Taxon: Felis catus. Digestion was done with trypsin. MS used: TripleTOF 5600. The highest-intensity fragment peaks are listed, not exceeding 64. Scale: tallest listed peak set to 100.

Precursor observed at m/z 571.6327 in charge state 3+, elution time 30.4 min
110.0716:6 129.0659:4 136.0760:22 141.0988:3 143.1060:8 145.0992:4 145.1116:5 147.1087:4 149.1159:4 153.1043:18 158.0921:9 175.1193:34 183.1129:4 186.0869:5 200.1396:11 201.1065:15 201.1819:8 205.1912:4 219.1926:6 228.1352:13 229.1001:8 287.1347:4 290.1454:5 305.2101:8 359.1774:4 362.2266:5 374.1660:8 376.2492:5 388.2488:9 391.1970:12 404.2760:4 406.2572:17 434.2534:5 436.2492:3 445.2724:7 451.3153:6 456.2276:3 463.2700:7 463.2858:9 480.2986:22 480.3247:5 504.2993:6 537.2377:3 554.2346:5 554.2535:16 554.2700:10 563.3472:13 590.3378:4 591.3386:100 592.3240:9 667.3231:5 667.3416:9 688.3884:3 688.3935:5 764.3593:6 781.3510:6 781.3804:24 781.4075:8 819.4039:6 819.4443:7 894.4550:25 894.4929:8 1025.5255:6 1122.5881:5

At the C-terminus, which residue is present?
R, arginine.

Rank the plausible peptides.
1) [iTRAQ8plex]-TGQPMINLYTDR, probability 0.99

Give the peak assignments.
[(591.34, "b3"), (175.12, "y1"), (894.46, "y7"), (781.38, "y6"), (136.08, "immonium Y"), (406.26, "b1"), (554.25, "y4"), (201.11, "internal PM-28"), (228.14, "internal IN"), (563.35, "a3"), (391.20, "y3"), (200.14, "internal IN-28"), (463.29, "b2"), (158.09, "y1-17"), (667.34, "y5"), (229.10, "internal PM"), (305.21, "intact tag"), (374.17, "y3-17"), (819.44, "b5"), (445.27, "b2-18"), (764.36, "y6-17"), (1025.53, "y8"), (186.09, "internal GQ"), (688.39, "b4"), (290.15, "y2"), (359.18, "internal MIN"), (456.23, "internal PMIN"), (537.24, "y4-17")]

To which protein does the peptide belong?
FUS RNA binding protein (FUS, A0ABI7YYH2), residues 307 to 318.